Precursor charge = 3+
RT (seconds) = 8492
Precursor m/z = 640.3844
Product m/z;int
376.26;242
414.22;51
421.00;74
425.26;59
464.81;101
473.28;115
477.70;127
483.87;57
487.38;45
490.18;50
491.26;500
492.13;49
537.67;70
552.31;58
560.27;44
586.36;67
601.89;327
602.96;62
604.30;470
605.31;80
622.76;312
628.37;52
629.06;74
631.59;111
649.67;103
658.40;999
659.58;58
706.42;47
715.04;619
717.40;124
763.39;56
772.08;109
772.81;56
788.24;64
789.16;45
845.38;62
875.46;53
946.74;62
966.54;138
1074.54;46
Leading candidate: [TMT6plex]-ALFNLSAQQLLDK[TMT6plex]
P(correct): 99%
Close rivals: none
Molecular formula: C82[13C]8H149N19[15N]2O24
Calculated mass: 1918.1293 Da
Error: +1.1 ppm
Backbone bonds with an ion: 10 of 12
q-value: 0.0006
Protein match: Amine oxidase domain-containing protein (PAPYR_10265, A0ABQ8U6D8)
Taxon: Paratrimastix pyriformis
Residues whose order the peaks leave open: A1-L2, F3-N4
Fragment assignments:
376.26 y1
491.26 y2
604.30 y3
717.40 y4
845.38 y5
487.38 y6++
622.76 y9++
414.22 b2
788.24 b5
875.46 b6
1074.54 b8
537.67 b8++
601.89 b9++
658.40 b10++
715.04 b11++
473.28 y2-H2O
586.36 y3-H2O
464.81 b7-H2O++
763.39 b12-H2O++
492.13 y2 13C
605.31 y3 13C

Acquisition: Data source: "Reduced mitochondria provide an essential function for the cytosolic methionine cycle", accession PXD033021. The sample was sourced from Paratrimastix pyriformis. Recorded for this sample: material: cells; tmt channels: differential centrifugation subcellular fractions (LOPIT). For digestion, trypsin was used. Instrument and fragmentation method: Orbitrap Fusion, CID. Fragment m/z values are accurate only to about 0.5.